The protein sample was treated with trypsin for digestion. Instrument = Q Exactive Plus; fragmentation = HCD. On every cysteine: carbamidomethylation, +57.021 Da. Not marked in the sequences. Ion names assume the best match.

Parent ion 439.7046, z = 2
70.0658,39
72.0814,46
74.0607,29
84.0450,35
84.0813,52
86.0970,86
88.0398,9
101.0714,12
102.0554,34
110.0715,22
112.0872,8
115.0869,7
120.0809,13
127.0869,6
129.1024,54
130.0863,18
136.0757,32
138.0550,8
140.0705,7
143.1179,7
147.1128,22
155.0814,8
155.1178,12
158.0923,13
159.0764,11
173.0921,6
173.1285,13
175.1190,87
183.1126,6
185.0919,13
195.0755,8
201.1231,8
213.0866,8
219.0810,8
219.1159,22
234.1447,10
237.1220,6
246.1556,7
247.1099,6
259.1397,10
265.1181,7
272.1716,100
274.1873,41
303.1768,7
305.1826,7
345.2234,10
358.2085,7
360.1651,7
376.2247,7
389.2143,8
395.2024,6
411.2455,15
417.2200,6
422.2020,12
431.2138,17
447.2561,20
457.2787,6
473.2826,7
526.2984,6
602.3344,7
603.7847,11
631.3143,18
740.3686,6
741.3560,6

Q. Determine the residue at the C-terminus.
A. Arginine, R.

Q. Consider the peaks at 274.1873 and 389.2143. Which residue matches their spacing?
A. The distance between the peaks is 115.0270, which fits the residue mass of aspartate (D), 115.0269.

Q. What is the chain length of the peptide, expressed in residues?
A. Residue count: 7.

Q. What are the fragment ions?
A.
mz,ion
175.12,y1
274.19,y2
389.21,y3
602.33,y5
158.09,y1-NH3
213.09,b2-CH4SO
72.08,V immonium
84.05,E-H2O immonium
88.04,D immonium
102.06,E immonium
112.09,R-NH3 immonium

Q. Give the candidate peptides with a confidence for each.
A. M[+15.9949]ENVDVR
Posterior probability: 0.98

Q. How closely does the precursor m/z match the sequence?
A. The theoretical m/z is 439.7055, which gives an error of -2.0 ppm.

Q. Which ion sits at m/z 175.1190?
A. What appears at m/z 175.1190 is y1, namely the last residue (R), charge 1+.